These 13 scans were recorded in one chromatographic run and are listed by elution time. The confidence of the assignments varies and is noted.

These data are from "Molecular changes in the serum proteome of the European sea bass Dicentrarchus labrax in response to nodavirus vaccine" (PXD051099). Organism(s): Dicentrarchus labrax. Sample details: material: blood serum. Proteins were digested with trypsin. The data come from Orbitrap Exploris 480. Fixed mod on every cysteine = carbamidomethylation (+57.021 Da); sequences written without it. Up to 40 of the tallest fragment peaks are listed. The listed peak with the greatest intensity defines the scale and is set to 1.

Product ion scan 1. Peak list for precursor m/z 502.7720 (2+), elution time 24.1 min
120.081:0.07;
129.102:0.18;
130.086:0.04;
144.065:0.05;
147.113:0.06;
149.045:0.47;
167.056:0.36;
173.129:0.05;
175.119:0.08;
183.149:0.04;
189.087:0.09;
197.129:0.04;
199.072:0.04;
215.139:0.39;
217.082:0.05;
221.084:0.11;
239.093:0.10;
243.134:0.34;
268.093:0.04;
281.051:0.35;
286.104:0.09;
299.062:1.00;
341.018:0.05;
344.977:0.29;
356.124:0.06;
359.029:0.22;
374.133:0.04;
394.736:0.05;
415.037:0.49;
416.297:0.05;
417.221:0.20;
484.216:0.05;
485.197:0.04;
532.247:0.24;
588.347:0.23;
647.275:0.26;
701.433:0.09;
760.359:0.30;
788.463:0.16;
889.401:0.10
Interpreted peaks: y1 at 175.119, y3 at 416.297, y5 at 588.347, y6 at 701.433, y7 at 788.463, y7++ at 394.736, b2 at 217.082, b2-H2O at 199.072, b3-H2O at 286.104, a2 at 189.087
Best match: DTSLGDIKR
Match confidence: 90%
Other contenders: none found

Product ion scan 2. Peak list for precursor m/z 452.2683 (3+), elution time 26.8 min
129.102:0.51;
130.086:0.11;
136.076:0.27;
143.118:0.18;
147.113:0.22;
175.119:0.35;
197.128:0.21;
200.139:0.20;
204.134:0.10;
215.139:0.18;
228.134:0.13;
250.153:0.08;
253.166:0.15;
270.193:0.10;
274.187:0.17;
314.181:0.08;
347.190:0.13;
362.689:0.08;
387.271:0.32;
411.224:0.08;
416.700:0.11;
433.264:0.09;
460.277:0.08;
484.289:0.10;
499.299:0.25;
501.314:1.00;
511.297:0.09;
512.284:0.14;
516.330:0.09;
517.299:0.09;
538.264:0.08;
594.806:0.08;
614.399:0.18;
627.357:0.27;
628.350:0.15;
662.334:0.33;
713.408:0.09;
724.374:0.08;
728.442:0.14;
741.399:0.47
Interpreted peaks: y1 at 175.119, y2 at 274.187, y3 at 387.271, y4 at 501.314, y5 at 614.399, y6 at 728.442, b2 at 270.193, b4 at 499.299, b4++ at 250.153, b5 at 627.357, b5++ at 314.181, b6 at 741.399, y4-NH3 at 484.289, b2-NH3 at 253.166, b6-NH3 at 724.374, b6-NH3++ at 362.689, a6 at 713.408, internal-NI-CO at 200.139, internal-NI at 228.134
Best match: IRTQQNINIVR
Match confidence: 99%
Other contenders: none found

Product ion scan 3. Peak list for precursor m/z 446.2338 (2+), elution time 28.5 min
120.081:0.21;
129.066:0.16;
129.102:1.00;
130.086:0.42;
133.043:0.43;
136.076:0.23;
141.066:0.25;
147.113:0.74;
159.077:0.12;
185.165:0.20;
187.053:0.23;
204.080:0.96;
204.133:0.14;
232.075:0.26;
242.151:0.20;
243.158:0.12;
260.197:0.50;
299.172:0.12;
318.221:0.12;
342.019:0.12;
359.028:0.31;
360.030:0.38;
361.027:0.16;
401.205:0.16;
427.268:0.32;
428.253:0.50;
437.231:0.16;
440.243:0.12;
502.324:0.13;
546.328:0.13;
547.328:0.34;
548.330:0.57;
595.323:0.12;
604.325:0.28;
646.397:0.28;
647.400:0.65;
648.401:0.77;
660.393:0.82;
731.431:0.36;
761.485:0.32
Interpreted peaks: y1 at 147.113, y2 at 260.197, y4 at 502.324, y6 at 660.393, y7 at 731.431, b2 at 232.075, y1-H2O at 129.102, y1-NH3 at 130.086, a1 at 133.043, a2 at 204.080, precursor-H2O++ at 437.231, internal-GTLE at 401.205
Best match: CAGTLELK
Match confidence: 99%
Other contenders: none found

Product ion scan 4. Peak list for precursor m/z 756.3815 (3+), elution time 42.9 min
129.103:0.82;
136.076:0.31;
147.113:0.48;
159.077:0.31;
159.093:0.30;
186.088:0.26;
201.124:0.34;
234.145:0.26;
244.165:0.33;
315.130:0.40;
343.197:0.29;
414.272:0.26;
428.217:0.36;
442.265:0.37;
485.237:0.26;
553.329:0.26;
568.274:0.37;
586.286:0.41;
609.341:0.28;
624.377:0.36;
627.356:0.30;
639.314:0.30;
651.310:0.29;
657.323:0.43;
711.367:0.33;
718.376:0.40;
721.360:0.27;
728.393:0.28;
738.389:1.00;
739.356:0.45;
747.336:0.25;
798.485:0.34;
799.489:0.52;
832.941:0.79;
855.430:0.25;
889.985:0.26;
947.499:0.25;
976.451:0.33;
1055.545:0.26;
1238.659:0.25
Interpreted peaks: y1 at 147.113, y2 at 234.145, y8 at 718.376, y9 at 855.430, y9++ at 428.217, y16++ at 832.941, b2 at 159.077, y1-H2O at 129.103, internal-GAG at 186.088, internal-GEGA at 315.130
Best match: ASTDDLPQRVDLTHGEGAGLSK
Match confidence: 90%
Other contenders: none found

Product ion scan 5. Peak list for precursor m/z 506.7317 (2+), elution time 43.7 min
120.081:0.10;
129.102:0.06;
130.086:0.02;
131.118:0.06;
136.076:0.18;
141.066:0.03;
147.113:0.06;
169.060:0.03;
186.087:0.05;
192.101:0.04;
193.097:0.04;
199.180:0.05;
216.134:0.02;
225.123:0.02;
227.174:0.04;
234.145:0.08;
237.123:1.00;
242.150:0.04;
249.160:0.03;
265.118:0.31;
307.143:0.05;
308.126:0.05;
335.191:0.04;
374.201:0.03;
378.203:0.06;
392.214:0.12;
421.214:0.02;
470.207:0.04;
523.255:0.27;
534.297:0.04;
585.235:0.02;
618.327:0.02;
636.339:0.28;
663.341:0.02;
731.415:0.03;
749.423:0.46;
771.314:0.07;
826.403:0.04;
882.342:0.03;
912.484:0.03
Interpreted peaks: y1 at 147.113, y2 at 307.143, y3 at 470.207, y4 at 585.235, y5 at 771.314, b2 at 242.150, y1-H2O at 129.102, y1-NH3 at 130.086, y6-NH3 at 882.342, b2-NH3 at 225.123, Y immonium at 136.076
Best match: LQWDYCK
Match confidence: 90%
Other contenders: none found
Looks chimeric with: TYLIMGTSK [z=2] - y2 at 234.145, b2 at 265.118, y3 at 335.191, b3 at 378.203, y4 at 392.214, y5 at 523.255, y6 at 636.339, y7 at 749.423, y8 at 912.484

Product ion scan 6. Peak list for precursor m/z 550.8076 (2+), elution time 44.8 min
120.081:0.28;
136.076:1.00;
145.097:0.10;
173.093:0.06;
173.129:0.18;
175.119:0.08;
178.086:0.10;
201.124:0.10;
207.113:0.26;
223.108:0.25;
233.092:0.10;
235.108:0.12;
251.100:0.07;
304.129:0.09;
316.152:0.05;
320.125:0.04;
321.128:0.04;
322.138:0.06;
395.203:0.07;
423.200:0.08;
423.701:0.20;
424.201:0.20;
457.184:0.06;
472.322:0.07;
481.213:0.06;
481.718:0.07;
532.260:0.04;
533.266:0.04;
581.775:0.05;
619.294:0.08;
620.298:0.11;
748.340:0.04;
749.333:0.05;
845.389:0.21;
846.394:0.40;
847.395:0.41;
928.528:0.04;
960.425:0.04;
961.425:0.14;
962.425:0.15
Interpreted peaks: y1 at 175.119, y4 at 472.322, y8 at 928.528, b2 at 173.093, a2 at 145.097
Best match: TANNDIALLR
Match confidence: 90%
Other contenders: none found

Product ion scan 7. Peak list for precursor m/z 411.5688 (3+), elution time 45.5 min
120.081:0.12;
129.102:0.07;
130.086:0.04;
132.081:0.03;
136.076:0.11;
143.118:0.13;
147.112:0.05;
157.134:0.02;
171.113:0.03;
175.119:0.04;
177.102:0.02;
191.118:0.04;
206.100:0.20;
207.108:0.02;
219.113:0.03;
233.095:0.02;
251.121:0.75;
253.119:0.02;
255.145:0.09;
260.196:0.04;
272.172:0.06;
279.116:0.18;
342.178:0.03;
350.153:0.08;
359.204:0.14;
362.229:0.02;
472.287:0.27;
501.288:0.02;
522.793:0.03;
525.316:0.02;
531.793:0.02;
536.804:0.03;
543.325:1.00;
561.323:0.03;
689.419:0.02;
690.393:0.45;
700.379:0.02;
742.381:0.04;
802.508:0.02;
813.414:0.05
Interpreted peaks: y1 at 147.112, y2 at 260.196, y5 at 561.323, y6 at 689.419, y7 at 802.508, y9++ at 531.793, b2 at 171.113, y1-H2O at 129.102, y1-NH3 at 130.086, y9-H2O++ at 522.793, a2 at 143.118
Best match: GLEMLKAETLK
Match confidence: 90%
Other contenders: none found
Looks chimeric with: MFALSPR [z=2] - y1 at 175.119, y2 at 272.172, b2 at 279.116, b3 at 350.153, y3 at 359.204, y4 at 472.287, y5 at 543.325, y6 at 690.393

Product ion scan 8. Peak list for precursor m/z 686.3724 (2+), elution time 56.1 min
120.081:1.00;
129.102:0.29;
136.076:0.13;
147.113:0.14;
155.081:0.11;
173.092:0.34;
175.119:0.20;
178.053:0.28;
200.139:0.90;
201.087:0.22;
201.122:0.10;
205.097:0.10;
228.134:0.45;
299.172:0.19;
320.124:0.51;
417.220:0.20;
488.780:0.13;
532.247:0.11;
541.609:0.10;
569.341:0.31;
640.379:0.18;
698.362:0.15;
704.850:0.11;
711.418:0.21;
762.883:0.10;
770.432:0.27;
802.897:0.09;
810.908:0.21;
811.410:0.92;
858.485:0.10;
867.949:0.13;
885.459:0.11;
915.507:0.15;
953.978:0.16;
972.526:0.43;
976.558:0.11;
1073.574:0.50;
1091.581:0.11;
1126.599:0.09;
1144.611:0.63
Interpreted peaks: y1 at 175.119, y5 at 569.341, y6 at 640.379, y7 at 711.418, y8 at 858.485, y9 at 915.507, y10 at 972.526, y11 at 1073.574, y12 at 1144.611, b2 at 228.134, b3 at 299.172, y12-H2O at 1126.599, a2 at 200.139, internal-AT-H2O at 155.081, internal-AT at 173.092, internal-GF at 205.097, F immonium at 120.081
Best match: NIATGGFAAPSPIR
Match confidence: 99%
Other contenders: none found

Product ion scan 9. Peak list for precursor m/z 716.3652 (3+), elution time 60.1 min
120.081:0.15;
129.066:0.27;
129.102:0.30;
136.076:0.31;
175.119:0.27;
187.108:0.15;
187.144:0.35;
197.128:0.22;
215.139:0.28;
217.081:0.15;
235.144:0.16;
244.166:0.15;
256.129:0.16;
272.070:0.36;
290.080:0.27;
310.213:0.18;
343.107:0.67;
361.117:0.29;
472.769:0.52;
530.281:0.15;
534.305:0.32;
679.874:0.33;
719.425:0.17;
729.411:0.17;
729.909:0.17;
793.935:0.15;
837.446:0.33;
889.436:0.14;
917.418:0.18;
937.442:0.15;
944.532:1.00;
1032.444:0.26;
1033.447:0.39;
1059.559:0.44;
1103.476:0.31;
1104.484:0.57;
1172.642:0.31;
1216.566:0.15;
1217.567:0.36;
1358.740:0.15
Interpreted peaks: y1 at 175.119, y4 at 534.305, y6 at 719.425, y8 at 944.532, y8++ at 472.769, y9 at 1059.559, y9++ at 530.281, y10 at 1172.642, y12 at 1358.740, y12++ at 679.874, y13++ at 729.411, y14++ at 793.935, y15++ at 837.446, b2 at 290.080, b3 at 361.117, b2-H2O at 272.070, b3-H2O at 343.107, internal-VS at 187.108, internal-PV at 197.128, internal-SE at 217.081, Y immonium at 136.076, y13++ iso1 at 729.909
Best match: ECALSEVSVIDPQGKPVYR
Match confidence: 99%
Other contenders: none found

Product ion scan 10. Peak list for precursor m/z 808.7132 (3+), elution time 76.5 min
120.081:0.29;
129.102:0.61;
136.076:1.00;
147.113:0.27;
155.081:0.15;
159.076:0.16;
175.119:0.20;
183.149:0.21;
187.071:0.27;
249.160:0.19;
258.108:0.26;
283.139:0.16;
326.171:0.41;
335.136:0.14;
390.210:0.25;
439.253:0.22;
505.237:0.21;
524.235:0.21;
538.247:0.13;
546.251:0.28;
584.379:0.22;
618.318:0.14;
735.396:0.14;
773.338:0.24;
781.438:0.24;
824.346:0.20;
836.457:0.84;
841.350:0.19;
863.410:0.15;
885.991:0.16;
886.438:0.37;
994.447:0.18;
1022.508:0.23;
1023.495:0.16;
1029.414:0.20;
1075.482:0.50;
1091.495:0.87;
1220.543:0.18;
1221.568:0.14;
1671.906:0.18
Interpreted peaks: y1 at 147.113, y7 at 824.346, y9 at 994.447, y10 at 1091.495, y10++ at 546.251, b7 at 773.338, b8 at 886.438, b11 at 1220.543, y1-H2O at 129.102, internal-YGN at 335.136, F immonium at 120.081, Y immonium at 136.076
Best match: M(ox)HGINGFLYGNLPGLSMCQGNK
Match confidence: 90%
Other contenders: none found

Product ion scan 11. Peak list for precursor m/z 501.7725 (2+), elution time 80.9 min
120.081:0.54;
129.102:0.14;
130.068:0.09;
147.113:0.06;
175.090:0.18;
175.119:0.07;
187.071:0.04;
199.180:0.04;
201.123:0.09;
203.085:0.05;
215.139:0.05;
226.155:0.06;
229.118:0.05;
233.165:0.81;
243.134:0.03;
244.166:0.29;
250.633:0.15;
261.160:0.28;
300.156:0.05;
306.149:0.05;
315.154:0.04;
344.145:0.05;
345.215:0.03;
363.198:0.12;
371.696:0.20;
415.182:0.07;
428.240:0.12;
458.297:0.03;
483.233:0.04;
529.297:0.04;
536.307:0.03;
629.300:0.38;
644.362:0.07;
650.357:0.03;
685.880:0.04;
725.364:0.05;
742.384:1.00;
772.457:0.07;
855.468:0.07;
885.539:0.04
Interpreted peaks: y1 at 147.113, y2 at 261.160, y5 at 650.357, b5 at 629.300, b5++ at 315.154, b6 at 742.384, b6++ at 371.696, y1-H2O at 129.102, b5-H2O++ at 306.149, b6-NH3 at 725.364, F immonium at 120.081
Best match: SHKEFLNK
Match confidence: 70%
Other contenders: none found

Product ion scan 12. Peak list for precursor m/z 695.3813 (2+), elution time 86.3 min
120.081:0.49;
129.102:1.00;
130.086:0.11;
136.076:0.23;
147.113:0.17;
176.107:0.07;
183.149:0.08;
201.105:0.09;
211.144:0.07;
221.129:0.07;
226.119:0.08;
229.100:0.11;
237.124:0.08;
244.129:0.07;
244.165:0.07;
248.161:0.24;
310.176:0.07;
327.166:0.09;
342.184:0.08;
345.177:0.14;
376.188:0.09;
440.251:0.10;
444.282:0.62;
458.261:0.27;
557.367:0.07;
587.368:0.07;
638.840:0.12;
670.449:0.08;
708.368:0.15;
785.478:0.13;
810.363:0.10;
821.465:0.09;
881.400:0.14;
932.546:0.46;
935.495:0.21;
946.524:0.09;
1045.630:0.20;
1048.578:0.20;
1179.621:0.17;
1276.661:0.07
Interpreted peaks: y6 at 708.368, y8 at 935.495, y9 at 1048.578, y10 at 1179.621, y11++ at 638.840, b2 at 211.144, b3 at 342.184, a2 at 183.149, F immonium at 120.081
Best match: IPMLNIEVSAFR
Match confidence: 99%
Other contenders: none found

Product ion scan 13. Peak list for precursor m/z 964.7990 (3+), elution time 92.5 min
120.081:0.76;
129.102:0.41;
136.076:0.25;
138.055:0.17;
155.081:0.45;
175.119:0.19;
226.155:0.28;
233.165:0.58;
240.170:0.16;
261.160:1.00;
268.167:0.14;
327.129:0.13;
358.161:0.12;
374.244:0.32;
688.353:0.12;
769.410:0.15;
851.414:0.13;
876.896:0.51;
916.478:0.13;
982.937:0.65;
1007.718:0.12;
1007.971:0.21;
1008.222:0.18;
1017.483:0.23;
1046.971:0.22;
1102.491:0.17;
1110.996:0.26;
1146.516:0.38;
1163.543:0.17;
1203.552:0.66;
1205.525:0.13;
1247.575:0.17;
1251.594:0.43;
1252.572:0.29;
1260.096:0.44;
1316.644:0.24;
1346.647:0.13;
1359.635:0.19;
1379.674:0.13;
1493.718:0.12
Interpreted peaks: y1 at 175.119, y9 at 1017.483, y15++ at 876.896, y17++ at 982.937, y18++ at 1046.971, y19++ at 1110.996, y20++ at 1146.516, b2 at 261.160, b3 at 374.244, b24++ at 1359.635, y19-NH3++ at 1102.491, a2 at 233.165, F immonium at 120.081, Y immonium at 136.076
Best match: FLILNAQQPDGMFREDGYVFSSAMR
Match confidence: 90%
Other contenders: none found